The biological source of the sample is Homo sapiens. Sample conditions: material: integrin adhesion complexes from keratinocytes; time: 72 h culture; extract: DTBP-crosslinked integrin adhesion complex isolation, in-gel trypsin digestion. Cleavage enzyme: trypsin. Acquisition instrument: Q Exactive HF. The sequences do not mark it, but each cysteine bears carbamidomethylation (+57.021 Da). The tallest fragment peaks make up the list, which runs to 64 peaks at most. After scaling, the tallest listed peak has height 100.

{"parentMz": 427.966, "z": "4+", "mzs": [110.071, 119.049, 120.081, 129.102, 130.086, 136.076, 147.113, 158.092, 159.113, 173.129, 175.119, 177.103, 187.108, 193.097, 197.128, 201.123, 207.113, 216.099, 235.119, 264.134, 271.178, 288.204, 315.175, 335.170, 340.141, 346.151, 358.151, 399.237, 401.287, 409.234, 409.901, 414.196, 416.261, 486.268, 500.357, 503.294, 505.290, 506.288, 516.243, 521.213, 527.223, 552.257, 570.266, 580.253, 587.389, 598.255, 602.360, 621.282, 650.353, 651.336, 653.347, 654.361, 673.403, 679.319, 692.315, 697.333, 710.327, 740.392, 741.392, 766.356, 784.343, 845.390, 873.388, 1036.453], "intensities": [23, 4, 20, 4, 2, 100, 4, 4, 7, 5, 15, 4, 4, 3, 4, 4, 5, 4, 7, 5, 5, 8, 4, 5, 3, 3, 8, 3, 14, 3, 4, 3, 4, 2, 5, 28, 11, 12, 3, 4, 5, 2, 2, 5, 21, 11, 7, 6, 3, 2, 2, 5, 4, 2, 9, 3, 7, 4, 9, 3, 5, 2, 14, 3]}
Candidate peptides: {"GYHPPSAYYAVSQLR": 0.99}
Modifications: none | Backbone bonds with an ion: 10 of 14 | Source protein: Laminin subunit beta-3 (LAMB3, Q13751) | Organism: Homo sapiens | Precursor neutral mass: 1707.835 Da
Peak assignments: [(136.076, "imm(Y)"), (503.294, "y(4)"), (110.071, "imm(H)"), (175.119, "y(1)"), (873.388, "b(8)"), (692.315, "b(7)-H2O"), (288.204, "y(2)"), (358.151, "b(3)"), (602.360, "y(5)"), (159.113, "internal VS-CO"), (710.327, "b(7)"), (235.119, "internal HP"), (621.282, "b(6)-H2O"), (271.178, "y(2)-NH3"), (416.261, "y(3)"), (673.403, "y(6)"), (216.099, "internal SQ"), (158.092, "y(1)-NH3"), (187.108, "internal VS"), (1036.453, "b(9)"), (340.141, "b(3)-H2O"), (516.243, "internal PPSAY"), (193.097, "a(2)"), (399.237, "y(3)-NH3"), (845.390, "a(8)"), (552.257, "b(5)"), (486.268, "y(4)-NH3")]